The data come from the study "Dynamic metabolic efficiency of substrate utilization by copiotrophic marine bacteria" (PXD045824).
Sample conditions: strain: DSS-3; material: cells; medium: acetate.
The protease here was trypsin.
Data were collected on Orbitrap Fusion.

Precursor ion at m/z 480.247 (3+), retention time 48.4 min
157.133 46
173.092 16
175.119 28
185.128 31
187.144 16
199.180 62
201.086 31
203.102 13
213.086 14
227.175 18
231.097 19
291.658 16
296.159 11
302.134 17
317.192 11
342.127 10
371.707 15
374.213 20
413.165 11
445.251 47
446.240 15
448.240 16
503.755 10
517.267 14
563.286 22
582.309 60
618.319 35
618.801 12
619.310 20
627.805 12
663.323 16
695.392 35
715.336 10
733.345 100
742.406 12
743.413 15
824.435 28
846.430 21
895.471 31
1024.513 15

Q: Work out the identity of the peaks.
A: y1 +R (175.119), y3 +AQ (374.213), y4 +A (445.251), y5 +H (582.309), y5++ (291.658), y6 +L (695.392), y7 +E (824.435), y8 +A (895.471), y8++ (448.240), y9 +E (1024.513), y10++ +T (563.286), y11++ +E (627.805), y12++ +A (663.323), b2 +IA (185.128), y9-H2O++ (503.755), y11-H2O++ (618.801), b3-H2O (296.159), a2 (157.133), int. AE-CO (173.092), int. AE (201.086), int. ET-CO (203.102), int. ET-H2O (213.086), int. ET (231.097), int. AET (302.134)

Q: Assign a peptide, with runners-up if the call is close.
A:
1. IAETEAELHAAQR 0.99

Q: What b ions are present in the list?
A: b2.

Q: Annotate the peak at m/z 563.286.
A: Ion y10++ is the peak at m/z 563.286: the last 10 residues (TEAELHAAQR), charge 2+.

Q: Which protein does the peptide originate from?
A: L-ornithine N(alpha)-acyltransferase (SPO1980, Q5LRZ0, Ruegeria pomeroyi), residues 12 to 24.

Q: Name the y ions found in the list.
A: y1, y3, y4, y5, y6, y7, y8, y9, y10, y11 and y12.